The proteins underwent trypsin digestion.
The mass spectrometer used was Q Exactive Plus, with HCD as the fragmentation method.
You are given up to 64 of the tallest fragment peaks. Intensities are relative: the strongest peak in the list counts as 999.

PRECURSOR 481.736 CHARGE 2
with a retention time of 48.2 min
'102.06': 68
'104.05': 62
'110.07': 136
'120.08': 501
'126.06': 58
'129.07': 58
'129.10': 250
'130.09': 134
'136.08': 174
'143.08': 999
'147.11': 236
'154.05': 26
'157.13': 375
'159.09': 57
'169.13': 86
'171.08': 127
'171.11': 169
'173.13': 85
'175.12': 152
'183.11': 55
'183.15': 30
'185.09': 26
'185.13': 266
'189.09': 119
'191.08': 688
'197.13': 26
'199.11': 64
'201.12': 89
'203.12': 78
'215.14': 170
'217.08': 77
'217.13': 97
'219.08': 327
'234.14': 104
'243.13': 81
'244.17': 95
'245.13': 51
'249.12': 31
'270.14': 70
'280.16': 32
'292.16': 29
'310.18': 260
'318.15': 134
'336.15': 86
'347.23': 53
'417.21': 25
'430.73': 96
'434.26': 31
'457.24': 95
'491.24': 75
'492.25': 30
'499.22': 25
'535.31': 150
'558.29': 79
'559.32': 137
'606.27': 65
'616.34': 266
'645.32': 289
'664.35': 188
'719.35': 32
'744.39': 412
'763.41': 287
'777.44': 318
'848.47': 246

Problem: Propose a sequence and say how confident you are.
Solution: SMVSTFYK
How sure: confident

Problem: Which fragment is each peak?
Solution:
147.11: y1 +K
310.18: y2 +Y
457.24: y3 +F
558.29: y4 +T
645.32: y5 +S
744.39: y6 +V
219.08: b2 +SM
318.15: b3 +V
129.10: y1-H2O
130.09: y1-NH3
292.16: y2-H2O
191.08: a2
336.15: int(STF)
499.22: int(STFY)
104.05: immonium M
120.08: immonium F
136.08: immonium Y

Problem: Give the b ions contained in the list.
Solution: b2 and b3.

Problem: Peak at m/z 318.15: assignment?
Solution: The m/z 318.15 peak is b3, meaning the first 3 residues (SMV), charge 1+.